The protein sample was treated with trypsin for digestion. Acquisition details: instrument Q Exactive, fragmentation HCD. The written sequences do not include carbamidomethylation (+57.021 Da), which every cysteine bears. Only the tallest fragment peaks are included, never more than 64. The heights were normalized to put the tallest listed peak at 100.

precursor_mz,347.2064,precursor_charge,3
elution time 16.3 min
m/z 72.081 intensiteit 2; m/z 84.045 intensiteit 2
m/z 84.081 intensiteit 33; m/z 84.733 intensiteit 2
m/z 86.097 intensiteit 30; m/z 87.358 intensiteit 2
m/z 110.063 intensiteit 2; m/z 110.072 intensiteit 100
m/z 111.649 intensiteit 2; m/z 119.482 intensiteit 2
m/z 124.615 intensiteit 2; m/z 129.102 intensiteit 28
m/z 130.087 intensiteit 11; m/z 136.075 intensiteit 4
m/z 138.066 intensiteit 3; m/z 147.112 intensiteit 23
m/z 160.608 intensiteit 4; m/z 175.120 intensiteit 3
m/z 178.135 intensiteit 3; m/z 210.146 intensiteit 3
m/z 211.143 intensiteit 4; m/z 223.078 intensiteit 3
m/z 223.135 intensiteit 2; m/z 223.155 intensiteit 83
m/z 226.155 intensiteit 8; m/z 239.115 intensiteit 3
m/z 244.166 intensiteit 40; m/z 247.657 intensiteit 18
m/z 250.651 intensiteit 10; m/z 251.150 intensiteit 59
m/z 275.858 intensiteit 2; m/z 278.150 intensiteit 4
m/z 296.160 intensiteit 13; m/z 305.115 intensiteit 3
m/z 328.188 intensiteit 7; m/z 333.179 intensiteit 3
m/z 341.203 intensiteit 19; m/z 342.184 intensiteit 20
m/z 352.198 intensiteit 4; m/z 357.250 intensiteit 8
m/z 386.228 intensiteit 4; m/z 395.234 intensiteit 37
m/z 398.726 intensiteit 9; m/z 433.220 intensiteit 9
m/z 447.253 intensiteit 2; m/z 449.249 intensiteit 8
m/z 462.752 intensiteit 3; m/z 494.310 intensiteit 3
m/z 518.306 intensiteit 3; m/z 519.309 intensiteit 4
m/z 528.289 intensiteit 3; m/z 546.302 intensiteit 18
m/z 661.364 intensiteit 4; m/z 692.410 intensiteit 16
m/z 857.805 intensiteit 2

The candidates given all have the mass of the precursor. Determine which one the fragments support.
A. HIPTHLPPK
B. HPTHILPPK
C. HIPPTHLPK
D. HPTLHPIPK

It is C, HIPPTHLPK. Matched b and y ion counts: 8 for A, 4 for B, 13 for C and 7 for D.

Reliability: confident, 99%
Assignments:
147.112,y1
244.166,y2
357.250,y3
494.310,y4
247.657,y4++
692.410,y6
395.234,y7++
251.150,b2
223.135,b4++
546.302,b5
342.184,b6++
398.726,b7++
447.253,b8++
129.102,y1-H2O
130.087,y1-NH3
226.155,y2-H2O
386.228,y7-H2O++
528.289,b5-H2O
333.179,b6-H2O++
223.155,a2
518.306,a5
341.203,precursor-H2O+++
211.143,int. IP
239.115,int. TH
278.150,int. PPT-H2O
296.160,int. PPT
352.198,int. THL
433.220,int. PPTH
449.249,int. PTHL
84.081,imm. K-NH3
86.097,imm. L/I
110.072,imm. H